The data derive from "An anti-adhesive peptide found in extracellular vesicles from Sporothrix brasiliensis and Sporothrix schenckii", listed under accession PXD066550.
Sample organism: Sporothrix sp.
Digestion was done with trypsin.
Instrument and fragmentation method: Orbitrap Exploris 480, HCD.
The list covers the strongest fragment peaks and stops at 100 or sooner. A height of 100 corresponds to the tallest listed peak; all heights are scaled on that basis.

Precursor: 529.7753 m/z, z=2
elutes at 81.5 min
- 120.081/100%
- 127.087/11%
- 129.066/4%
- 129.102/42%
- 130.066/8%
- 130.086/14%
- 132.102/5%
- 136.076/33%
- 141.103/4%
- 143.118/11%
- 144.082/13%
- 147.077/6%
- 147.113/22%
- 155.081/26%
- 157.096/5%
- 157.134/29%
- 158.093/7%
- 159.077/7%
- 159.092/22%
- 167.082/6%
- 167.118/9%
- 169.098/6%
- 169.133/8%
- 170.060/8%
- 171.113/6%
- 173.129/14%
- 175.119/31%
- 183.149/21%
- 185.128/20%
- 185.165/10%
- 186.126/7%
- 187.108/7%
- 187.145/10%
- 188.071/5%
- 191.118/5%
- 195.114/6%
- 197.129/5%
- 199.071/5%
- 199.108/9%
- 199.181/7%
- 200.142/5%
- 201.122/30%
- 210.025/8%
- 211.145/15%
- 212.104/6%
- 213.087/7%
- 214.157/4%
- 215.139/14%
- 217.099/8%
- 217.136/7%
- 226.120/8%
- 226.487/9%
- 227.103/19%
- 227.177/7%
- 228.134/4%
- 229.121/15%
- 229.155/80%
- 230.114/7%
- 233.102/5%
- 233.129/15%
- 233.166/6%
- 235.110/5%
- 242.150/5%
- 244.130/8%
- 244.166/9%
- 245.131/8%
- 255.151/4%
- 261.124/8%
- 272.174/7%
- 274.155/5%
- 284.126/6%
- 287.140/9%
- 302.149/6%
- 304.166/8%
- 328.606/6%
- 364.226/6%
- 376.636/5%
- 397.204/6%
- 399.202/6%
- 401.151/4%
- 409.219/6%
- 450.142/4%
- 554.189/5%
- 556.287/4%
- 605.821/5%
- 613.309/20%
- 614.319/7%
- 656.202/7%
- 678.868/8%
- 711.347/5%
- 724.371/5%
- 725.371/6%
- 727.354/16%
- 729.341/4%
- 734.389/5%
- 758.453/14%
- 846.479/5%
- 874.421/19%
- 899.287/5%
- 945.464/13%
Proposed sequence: IAFNGFFSR
Assignment confidence: firm
Modified residues: none | Chemical formula: C51H71N13O12 | Precursor error: +1.4 ppm | Intensity explained: 24% | Cleavages seen: 7 of 8 | Stretches of unproven order: F7-S8
Fragment assignments:
y1 175.119
y3 409.219
y4 556.287
y5 613.309
y6 727.354
y7 874.421
y8 945.464
b2 185.128
y1-NH3 158.093
b2-H2O 167.118
a2 157.134
Imm-F 120.081